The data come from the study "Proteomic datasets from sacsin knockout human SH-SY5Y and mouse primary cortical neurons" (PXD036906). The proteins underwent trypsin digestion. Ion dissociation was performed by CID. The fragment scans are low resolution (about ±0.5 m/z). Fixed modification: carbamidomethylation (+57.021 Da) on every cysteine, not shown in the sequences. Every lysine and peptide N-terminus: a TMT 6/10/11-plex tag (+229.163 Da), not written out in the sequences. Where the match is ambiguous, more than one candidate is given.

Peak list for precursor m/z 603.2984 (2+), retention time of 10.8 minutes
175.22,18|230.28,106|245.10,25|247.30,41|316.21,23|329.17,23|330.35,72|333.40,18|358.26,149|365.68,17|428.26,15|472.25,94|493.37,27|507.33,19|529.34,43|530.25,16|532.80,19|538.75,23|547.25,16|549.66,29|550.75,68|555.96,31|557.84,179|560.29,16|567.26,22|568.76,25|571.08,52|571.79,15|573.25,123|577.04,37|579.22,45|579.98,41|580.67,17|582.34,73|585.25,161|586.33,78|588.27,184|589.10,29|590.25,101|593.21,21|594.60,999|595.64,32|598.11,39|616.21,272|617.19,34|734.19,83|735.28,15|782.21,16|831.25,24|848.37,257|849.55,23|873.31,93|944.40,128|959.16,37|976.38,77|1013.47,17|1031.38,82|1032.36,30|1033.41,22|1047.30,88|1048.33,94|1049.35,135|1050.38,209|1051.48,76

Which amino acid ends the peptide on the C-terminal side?
That is arginine (R).

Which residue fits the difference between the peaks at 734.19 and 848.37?
Peak-to-peak difference 114.18; matches asparagine (N), residue mass 114.04.

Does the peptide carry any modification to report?
Modifications to report: none.

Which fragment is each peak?
- y4++, 247.30
- y5, 590.25
- y7, 734.19
- y8, 848.37
- b1, 358.26
- b2, 472.25
- b3, 529.34
- b4, 616.21
- b6, 873.31
- b7, 944.40
- b8, 1031.38
- y2-NH3, 245.10
- y3-NH3, 316.21
- y5-NH3, 573.25
- y8-NH3, 831.25
- b8-H2O, 1013.47
- a4, 588.27
- precursor-H2O++, 594.60
- b3 iso1, 530.25
- b4 iso1, 617.19
- y7 iso1, 735.28
- y8 iso1, 849.55
- b8 iso1, 1032.36

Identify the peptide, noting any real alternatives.
QNGSPCASR
Estimated confidence: secure, 99%

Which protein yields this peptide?
Transmembrane protein 200A (Tmem200a, Q8C817), residues 196 to 204.

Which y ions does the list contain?
y4, y5, y7 and y8.

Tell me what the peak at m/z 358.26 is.
That's b1 at m/z 358.26, in other words the first residue (Q), charge 1+.